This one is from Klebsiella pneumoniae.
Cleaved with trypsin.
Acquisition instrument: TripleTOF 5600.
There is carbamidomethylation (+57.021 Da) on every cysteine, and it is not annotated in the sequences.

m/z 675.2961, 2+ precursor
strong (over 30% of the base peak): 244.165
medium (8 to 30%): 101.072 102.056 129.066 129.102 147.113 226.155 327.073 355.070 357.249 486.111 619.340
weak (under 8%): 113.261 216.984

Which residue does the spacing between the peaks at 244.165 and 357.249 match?
Gap of 113.084 observed, consistent with residue mass 113.084 for leucine or isoleucine (L/I).

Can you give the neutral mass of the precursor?
1348.578 Da, i.e. (m/z − 1.00728) × 2.

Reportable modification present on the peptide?
Yes, it has phosphorylation on Y4.

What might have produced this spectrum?
#1 GAEY(ph)MVDFLPK, probability 99%

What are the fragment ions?
244.17 y2; 101.07 a2; 102.06 imm(E); 129.07 b2; 226.16 y2-H2O; 619.34 y5; 147.11 y1; 129.10 y1-H2O; 357.25 y3

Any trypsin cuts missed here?
No.

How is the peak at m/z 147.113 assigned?
m/z 147.113, ion y1, the last residue (K), charge 1+.

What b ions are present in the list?
b2.